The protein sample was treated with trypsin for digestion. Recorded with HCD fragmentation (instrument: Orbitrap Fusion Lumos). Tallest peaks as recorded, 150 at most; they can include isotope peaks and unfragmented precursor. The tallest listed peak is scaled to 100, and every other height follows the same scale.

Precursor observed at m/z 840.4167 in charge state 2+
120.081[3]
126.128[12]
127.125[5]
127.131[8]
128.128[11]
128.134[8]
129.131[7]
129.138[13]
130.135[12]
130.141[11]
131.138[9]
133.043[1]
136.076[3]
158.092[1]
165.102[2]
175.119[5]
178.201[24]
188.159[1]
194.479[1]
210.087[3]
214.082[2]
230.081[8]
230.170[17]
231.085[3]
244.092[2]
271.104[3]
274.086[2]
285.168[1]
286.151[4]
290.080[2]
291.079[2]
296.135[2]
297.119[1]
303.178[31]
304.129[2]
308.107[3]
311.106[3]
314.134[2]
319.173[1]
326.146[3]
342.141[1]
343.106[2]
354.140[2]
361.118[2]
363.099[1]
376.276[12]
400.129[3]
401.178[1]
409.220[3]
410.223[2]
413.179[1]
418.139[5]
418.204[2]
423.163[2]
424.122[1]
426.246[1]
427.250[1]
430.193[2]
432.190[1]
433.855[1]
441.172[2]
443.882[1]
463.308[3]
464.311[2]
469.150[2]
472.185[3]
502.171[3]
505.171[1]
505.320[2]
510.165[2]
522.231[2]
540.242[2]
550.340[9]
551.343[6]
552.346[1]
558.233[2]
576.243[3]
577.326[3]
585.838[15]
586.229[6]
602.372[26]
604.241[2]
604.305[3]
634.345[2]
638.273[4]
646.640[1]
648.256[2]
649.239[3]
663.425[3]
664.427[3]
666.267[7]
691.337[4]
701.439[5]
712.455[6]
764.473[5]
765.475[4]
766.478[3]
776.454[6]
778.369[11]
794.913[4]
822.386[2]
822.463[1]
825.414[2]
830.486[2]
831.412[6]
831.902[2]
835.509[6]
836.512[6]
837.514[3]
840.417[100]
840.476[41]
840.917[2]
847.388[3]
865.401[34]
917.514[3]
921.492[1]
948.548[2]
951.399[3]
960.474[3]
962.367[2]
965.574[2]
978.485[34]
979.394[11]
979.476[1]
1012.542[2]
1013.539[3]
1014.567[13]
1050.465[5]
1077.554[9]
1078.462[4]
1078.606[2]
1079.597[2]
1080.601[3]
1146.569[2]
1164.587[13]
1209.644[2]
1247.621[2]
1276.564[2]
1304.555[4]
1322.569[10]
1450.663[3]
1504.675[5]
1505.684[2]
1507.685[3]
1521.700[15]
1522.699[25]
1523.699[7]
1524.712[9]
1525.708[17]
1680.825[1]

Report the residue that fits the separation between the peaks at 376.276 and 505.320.
A difference of 129.044 is observed; it matches glutamate (E), residue mass 129.043.

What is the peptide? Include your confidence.
FC[Carbamidomethyl]SDRPSEVPEK[TMT6plex]
Assignment confidence: 0.99
Not ruled out: none

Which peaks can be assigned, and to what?
Imm-F 120.08
tag reporter 126.13
tag reporter 127.13
tag reporter 127.13
tag reporter 128.13
tag reporter 128.13
tag reporter 129.13
tag reporter 129.14
tag reporter 130.14
tag reporter 130.14
tag reporter 131.14
Imm-C(cam) 133.04
cleaved tag 230.17
b_2 308.11
PSE internal 314.13
C[Carbamidomethyl]SD internal 363.10
y_1 376.28
y_2 505.32
b_4 510.17
y_8-NH3^2 577.33
y_8^2 585.84
y_3 602.37
y_9-H2O^2 634.35
a_5 638.27
b_5-H2O 648.26
b_5-NH3 649.24
b_5 666.27
y_4 701.44
y_5 830.49
prec-H2O^2 831.41
prec-NH3^2 831.90
prec^2 840.42
prec^2 13C 840.92
y_6 917.51
a_8 951.40
b_8-NH3 962.37
b_8 979.39
y_7 1014.57
a_9 1050.47
b_9 1078.46
a_11 1276.56
b_11 1304.56

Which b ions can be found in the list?
b2, b4, b5, b8, b9 and b11.

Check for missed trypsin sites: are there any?
None.

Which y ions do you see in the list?
y1, y2, y3, y4, y5, y6, y7 and y8.

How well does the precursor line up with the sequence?
Using the theoretical m/z of 840.4167, one obtains an error of +0.1 ppm.